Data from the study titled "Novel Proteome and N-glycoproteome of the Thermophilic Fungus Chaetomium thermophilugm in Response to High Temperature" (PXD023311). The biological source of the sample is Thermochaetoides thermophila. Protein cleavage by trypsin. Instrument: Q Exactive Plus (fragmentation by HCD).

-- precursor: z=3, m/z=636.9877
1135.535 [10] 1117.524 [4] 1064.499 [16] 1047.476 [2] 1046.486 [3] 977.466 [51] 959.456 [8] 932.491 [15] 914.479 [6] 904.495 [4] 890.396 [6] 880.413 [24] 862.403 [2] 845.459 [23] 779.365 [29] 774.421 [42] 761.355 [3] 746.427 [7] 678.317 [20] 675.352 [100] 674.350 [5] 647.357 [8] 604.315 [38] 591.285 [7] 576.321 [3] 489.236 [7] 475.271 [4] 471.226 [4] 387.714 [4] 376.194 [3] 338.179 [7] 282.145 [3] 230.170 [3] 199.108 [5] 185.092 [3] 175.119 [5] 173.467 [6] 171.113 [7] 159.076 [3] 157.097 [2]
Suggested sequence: (tmt)-TGSEAVASPTTSTNSNR 0.99
Mods: a TMT 6/10/11-plex tag on the N-terminus
Chemical formula: C73[13C]4H130N23[15N]O32
Monoisotopic mass: 1907.9388 Da
Mass error: +1.3 ppm
Matched intensity: 93%
Protein's organism: Chaetomium thermophilum
Measured neutral mass: 1907.941 Da
Stretches of unproven order: T1-G2, T13-N14, S15-N16
Peak annotations: 157.097 (internal-SP-CO), 159.076 (internal-AS), 171.113 (internal-AV), 175.119 (y1), 185.092 (internal-SP), 199.108 (internal-PT), 230.170 (intact tag), 376.194 (y3), 475.271 (b3), 489.236 (y9²⁺), 576.321 (a4), 591.285 (y5), 604.315 (b4), 647.357 (a5), 675.352 (b5), 678.317 (y6), 746.427 (a6), 761.355 (y15²⁺), 774.421 (b6), 779.365 (y7), 845.459 (b7), 862.403 (y8-H2O), 880.413 (y8), 904.495 (a8), 914.479 (b8-H2O), 932.491 (b8), 959.456 (y9-H2O), 977.466 (y9), 1046.486 (y10-H2O), 1047.476 (y10-NH3), 1064.499 (y10), 1117.524 (y11-H2O), 1135.535 (y11)